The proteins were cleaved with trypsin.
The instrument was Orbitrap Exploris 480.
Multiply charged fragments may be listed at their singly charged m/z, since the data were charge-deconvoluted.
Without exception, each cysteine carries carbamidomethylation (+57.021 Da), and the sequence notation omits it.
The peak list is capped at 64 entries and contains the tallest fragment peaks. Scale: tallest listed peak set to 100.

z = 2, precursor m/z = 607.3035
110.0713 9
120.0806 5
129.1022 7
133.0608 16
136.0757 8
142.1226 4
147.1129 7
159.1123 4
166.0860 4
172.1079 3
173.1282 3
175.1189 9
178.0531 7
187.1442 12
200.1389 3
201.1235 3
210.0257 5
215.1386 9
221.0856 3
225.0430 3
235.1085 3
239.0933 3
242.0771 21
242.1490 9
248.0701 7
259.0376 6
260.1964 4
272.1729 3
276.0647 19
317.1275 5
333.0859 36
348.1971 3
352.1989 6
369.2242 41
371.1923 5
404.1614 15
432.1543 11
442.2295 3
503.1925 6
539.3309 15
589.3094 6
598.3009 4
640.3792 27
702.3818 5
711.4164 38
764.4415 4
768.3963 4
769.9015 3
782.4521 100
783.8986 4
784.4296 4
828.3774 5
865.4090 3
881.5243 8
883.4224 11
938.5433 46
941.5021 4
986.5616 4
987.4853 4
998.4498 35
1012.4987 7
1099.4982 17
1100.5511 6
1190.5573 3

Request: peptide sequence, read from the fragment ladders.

Given a precursor m/z of 607.3035 and a charge of 2+, the neutral mass equals 1212.592 Da.

From a start of water plus a proton (19.018), the y ions read from the C-terminal end:
y1 175.1189: +156.1011 = R
y2 272.1729: +97.0540 = P
y3 369.2242: +97.0513 = P
y5 539.3309: +170.1067 = perhaps A + V, or G + L/I (order unknown)
y6 640.3792: +101.0483 = T
y7 711.4164: +71.0372 = A
y8 782.4521: +71.0357 = A
y9 881.5243: +99.0722 = V
y10 938.5433: +57.0190 = G
Spacing between the final y ion and MH+: 275.06 = perhaps C(+57.02) + D (order unknown)

With a proton (1.007) as the starting point, the b ladder from the N-terminus reads:
b2 276.0647: +275.0574 = perhaps C(+57.02) + D (order unknown)
b3 333.0859: +57.0212 = G
b4 432.1543: +99.0684 = V
b5 503.1925: +71.0382 = A

These steps get as far as {275.0574}GVAAT{170.1067}PPR, leaving the gaps open.

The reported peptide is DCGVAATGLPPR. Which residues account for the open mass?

275.0574 = DC(+57.02) (calculated 275.058)
170.1067 = GL (calculated 170.106)
Calculated mass 1212.592 Da; observed 1212.592 Da.

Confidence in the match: 99%
Fragment assignments:
m/z 175.1189: y1
m/z 272.1729: y2
m/z 369.2242: y3
m/z 539.3309: y5
m/z 640.3792: y6
m/z 711.4164: y7
m/z 782.4521: y8
m/z 881.5243: y9
m/z 938.5433: y10
m/z 276.0647: b2
m/z 333.0859: b3
m/z 432.1543: b4
m/z 503.1925: b5
m/z 352.1989: y3-NH3
m/z 764.4415: y8-H2O
m/z 248.0701: a2
m/z 404.1614: a4
m/z 598.3009: precursor-H2O++
m/z 242.1490: internal-VAA
m/z 317.1275: internal-CGV